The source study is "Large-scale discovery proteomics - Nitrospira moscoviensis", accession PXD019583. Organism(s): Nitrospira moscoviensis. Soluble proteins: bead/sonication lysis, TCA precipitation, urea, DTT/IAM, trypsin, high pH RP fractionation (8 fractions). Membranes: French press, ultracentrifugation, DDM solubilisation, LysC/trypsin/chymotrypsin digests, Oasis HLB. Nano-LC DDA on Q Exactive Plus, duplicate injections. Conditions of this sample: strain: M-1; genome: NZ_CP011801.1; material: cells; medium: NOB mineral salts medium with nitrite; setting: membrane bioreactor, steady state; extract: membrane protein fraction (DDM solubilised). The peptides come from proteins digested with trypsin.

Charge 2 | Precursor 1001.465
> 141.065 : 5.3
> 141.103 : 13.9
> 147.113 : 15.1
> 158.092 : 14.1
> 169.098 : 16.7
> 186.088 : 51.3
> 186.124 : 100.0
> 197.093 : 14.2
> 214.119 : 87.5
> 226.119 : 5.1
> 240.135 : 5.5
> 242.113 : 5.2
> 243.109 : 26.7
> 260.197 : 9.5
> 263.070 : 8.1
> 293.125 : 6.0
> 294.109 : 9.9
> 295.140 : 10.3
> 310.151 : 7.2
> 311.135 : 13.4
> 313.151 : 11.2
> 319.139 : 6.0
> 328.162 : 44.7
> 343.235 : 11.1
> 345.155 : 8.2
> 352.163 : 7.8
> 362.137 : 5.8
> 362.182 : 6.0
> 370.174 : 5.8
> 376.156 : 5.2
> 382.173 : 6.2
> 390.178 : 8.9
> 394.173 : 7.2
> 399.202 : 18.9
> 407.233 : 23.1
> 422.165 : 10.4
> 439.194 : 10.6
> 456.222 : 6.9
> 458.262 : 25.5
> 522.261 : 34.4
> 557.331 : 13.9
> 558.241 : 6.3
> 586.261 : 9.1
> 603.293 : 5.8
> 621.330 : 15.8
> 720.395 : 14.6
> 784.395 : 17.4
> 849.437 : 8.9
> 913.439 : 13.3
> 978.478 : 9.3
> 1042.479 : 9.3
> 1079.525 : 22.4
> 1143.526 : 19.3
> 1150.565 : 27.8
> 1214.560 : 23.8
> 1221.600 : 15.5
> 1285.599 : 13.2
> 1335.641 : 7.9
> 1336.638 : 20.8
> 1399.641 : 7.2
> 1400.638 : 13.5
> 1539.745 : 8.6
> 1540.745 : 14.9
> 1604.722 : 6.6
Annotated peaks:
| m/z | ion |
|---|---|
| 147.113 | y1 +K |
| 260.197 | y2 +I |
| 407.233 | y3 +M[+15.9949] |
| 522.261 | y4 +D |
| 621.330 | y5 +V |
| 784.395 | y6 +Y |
| 913.439 | y7 +E |
| 1042.479 | y8 +E |
| 1143.526 | y9 +T |
| 1214.560 | y10 +A |
| 1285.599 | y11 +A |
| 1399.641 | y12 +N |
| 214.119 | b2 +NV |
| 328.162 | b3 +N |
| 399.202 | b4 +A |
| 456.222 | b5 +G |
| 603.293 | b6 +F |
| 343.235 | y3-CH4SO |
| 458.262 | y4-CH4SO |
| 557.331 | y5-CH4SO |
| 720.395 | y6-CH4SO |
| 849.437 | y7-CH4SO |
| 978.478 | y8-CH4SO |
| 1079.525 | y9-CH4SO |
| 1150.565 | y10-CH4SO |
| 1221.600 | y11-CH4SO |
| 1335.641 | y12-CH4SO |
| 1539.745 | y14-CH4SO |
| 197.093 | b2-NH3 |
| 310.151 | b3-H2O |
| 311.135 | b3-NH3 |
| 382.173 | b4-NH3 |
| 439.194 | b5-NH3 |
| 586.261 | b6-NH3 |
| 186.124 | a2 |
| 158.092 | internal NA-CO |
| 186.088 | internal NA |
| 243.109 | internal NAG |
| 263.070 | internal DM[+15.9949] |
| 319.139 | internal GFN |
| 362.137 | internal VDM[+15.9949] |
| 376.156 | internal DM[+15.9949]I |
| 390.178 | internal NAGF |
| 1540.745 | y14-CH4SO M+1 |
Possible peptides:
1) NVNAGFNAATEEYVDM[+15.9949]IK (0.99)
Mods: oxidation on M16
Molecular formula: C86H132N22O31S
Theoretical neutral mass: 2000.9150 Da
Share of listed intensity explained: 82%
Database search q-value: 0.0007
Protein match: Chaperonin GroEL (groEL, A0A0K2G9S5)
Taxon: Nitrospira moscoviensis
Order not shown by the fragments: N1-V2